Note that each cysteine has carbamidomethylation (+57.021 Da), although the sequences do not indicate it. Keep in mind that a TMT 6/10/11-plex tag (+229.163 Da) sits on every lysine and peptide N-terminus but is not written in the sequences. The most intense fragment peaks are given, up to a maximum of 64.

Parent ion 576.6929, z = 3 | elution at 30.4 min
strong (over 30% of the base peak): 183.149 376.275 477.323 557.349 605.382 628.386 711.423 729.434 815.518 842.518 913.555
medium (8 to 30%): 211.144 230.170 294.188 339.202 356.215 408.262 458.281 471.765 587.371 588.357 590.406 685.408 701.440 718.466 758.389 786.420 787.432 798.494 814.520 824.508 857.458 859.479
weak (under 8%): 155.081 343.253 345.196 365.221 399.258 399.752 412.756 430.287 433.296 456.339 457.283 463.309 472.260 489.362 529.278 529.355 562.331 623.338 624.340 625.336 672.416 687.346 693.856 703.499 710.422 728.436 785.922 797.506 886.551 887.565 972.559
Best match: DLVATLAPLQTK, 0.99
Molecular formula: C73[13C]8H140N16[15N]2O22 | Monoisotopic mass: 1727.0599 Da | Precursor neutral mass: 1727.057 Da | Stretches of unproven order: none
Ion assignments: 376.275 y1; 477.323 y2; 605.382 y3; 718.466 y4; 815.518 y5; 408.262 y5++; 886.551 y6; 345.196 b1; 458.281 b2; 557.349 b3; 628.386 b4; 729.434 b5; 842.518 b6; 913.555 b7; 587.371 y3-H2O; 588.357 y3-NH3; 294.188 y3-H2O++; 701.440 y4-NH3; 797.506 y5-H2O; 798.494 y5-NH3; 399.258 y5-H2O++; 399.752 y5-NH3++; 711.423 b5-H2O; 824.508 b6-H2O; 430.287 a2; 529.355 a3; 814.520 a6; 183.149 internal PL-CO; 211.144 internal PL; 339.202 internal PLQ; 230.170 cleaved tag

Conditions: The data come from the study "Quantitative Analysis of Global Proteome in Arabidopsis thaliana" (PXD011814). Derived from Arabidopsis thaliana. Sample details: material: seedling. For digestion, trypsin was used. Fragmentation: HCD; instrument: Q Exactive.